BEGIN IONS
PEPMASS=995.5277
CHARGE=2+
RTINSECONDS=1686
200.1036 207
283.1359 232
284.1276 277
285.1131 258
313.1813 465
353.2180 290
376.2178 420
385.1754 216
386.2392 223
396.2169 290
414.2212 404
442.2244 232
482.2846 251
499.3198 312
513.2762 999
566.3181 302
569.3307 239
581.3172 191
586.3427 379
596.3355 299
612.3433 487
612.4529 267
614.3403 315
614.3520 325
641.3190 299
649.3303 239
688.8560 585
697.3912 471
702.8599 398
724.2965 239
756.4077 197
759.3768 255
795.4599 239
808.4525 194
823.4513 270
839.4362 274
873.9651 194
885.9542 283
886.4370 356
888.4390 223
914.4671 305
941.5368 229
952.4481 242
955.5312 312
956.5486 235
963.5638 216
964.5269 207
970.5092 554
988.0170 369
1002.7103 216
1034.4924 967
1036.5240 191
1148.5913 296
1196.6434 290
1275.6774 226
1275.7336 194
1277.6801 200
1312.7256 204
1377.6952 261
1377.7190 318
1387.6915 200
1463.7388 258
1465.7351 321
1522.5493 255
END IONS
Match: LAQTLSTQLFQM[+15.9949]VHTQK (99%)
Modifications: oxidation on M12
Molecular formula: C87H144N24O27S
Monoisotopic mass: 1989.0353 Da
Mass error: +2.8 ppm
Explained intensity: 35%
Bond coverage: 8 of 16
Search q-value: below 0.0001
Neutral mass: 1989.041 Da
Annotated peaks: 313.1813 = b3, 376.2178 = y3, 396.2169 = b4-18, 513.2762 = y4, 596.3355 = b6-18, 612.3433 = y5, 614.3520 = b6, 688.8560 = y11^2, 697.3912 = b7-18, 759.3768 = y6, 839.4362 = y14^2, 956.5486 = b9, 970.5092 = y8-64, 1034.4924 = y8, 1463.7388 = y12

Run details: Sample organism: Mus musculus. Sample conditions: material: spleen macrophages; health: beta-thalassemia; genotype: Hbbth3/+ (heterozygous beta1/beta2 globin deletion). The protein sample was treated with trypsin for digestion. Which instrument? timsTOF Pro 2.